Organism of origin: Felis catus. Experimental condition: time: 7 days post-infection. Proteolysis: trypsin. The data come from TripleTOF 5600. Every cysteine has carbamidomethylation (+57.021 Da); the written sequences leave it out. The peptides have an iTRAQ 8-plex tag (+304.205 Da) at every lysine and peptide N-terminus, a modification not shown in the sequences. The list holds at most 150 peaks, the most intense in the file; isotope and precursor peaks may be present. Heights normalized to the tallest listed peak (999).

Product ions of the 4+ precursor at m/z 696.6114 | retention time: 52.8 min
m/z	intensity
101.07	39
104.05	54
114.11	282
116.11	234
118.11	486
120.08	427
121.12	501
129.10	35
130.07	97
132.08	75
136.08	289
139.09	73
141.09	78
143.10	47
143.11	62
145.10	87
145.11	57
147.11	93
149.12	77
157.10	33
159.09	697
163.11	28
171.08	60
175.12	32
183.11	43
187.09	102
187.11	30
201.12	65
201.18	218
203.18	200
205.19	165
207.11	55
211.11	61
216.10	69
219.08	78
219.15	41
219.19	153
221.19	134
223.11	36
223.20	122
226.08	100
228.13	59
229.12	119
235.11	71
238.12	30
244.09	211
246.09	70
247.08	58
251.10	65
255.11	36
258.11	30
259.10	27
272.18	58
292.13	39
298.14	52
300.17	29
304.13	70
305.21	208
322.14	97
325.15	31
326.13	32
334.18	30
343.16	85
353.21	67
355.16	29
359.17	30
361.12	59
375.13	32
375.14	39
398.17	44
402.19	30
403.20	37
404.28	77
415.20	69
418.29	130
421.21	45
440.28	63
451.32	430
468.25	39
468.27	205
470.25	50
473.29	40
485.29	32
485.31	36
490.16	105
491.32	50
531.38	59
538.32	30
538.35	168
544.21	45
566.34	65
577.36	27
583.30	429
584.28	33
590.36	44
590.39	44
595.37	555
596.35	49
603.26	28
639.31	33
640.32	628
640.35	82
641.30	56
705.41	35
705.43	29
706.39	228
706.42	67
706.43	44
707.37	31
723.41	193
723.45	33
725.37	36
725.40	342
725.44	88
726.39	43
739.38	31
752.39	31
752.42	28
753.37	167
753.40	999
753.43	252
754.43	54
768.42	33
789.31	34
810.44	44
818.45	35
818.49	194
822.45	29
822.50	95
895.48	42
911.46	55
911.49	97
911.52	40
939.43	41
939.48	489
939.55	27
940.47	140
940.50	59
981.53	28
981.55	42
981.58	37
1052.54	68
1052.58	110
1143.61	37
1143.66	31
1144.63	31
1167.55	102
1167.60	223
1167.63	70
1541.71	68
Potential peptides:
1) YDGLWIDMNEVSSFVQGSK [0.90]
Monoisotopic mass: 2782.4097 Da
Precursor mass error: +2.4 ppm
Matched intensity: 54%
Cleavages seen: 15 of 18
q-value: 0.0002
Protein's organism: Felis catus
Neutral mass: 2782.416 Da
Stretches of unproven order: M8-E10
Fragment ions: y1 = 451.32; y2 = 538.35; y3 = 595.37; y4 = 723.41; y5 = 822.50; y6++ = 485.29; y8 = 1143.61; b1 = 468.27; b2 = 583.30; b3 = 640.32; b4 = 753.40; b5 = 939.48; b6 = 1052.58; b7 = 1167.60; b10 = 1541.71; y3-H2O = 577.36; y4-H2O = 705.41; y4-NH3 = 706.39; y4-H2O++ = 353.21; a1 = 440.28; a5 = 911.49; internal-VS = 187.11; internal-SF-CO = 207.11; internal-NE-CO = 216.10; internal-DM-CO = 219.08; internal-NE-H2O = 226.08; internal-VQ = 228.13; internal-SF = 235.11; internal-NE = 244.09; internal-MN = 246.09; internal-DM = 247.08; internal-LW = 300.17; internal-DMN = 361.12; internal-WID = 415.20; internal-VSSF = 421.21; immonium Q = 101.07; immonium M = 104.05; immonium Y = 136.08; immonium W = 159.09; reporter = 114.11; reporter = 116.11; reporter = 118.11; reporter = 121.12